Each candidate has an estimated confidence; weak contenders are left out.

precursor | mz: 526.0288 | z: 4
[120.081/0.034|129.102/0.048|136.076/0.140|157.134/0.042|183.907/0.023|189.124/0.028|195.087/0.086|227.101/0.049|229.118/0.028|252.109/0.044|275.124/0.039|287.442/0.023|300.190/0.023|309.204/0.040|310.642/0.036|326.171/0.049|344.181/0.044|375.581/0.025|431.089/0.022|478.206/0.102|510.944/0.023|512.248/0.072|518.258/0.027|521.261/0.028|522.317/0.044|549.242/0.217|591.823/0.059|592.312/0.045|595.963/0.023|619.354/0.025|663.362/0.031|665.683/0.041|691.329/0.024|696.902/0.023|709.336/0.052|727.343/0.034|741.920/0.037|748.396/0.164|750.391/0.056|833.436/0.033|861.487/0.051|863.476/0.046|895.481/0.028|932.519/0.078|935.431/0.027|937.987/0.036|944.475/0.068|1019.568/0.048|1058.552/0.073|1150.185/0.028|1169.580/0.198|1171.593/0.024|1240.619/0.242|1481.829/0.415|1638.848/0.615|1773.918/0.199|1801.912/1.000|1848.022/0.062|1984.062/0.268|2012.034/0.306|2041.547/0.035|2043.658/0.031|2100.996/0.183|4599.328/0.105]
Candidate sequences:
#1 HGGPEAAPRAPQALERYPLA | very strong, 99%
PTMs: none
Calculated monoisotopic mass: 2100.0865 Da
Precursor mass error: -0.2 ppm
Matched intensity: 71%
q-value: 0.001
From protein: Interferon regulatory factor 2-binding protein 2 (IRF2BP2, Q7Z5L9)
Order not shown by the fragments: H1-G2, P4-E5, P8-A10, P18-L19
Assigned peaks:
300.190: y3
619.354: y5
748.396: y6
861.487: y7
932.519: y8
1481.829: y13
195.087: b2
252.109: b3
478.206: b5
549.242: b6
275.124: b6++
310.642: b7++
944.475: b10
521.261: b11++
1169.580: b12
1240.619: b13
1638.848: b16
1801.912: b17
2012.034: b19
1773.918: a17
1984.062: a19
227.101: internal PE
136.076: immonium Y

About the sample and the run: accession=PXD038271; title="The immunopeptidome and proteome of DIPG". The sample was taken from Homo sapiens. Recorded for this sample: strain: SU-DIPG35; material: cultured cells; health: diffuse intrinsic pontine glioma; medium: tumor stem medium; extract: HLA-A2 peptide pull-down (BB7.2); method: Q Exactive Plus, nanoLC-MS/MS DDA. The analysis was done without digesting the sample with a protease.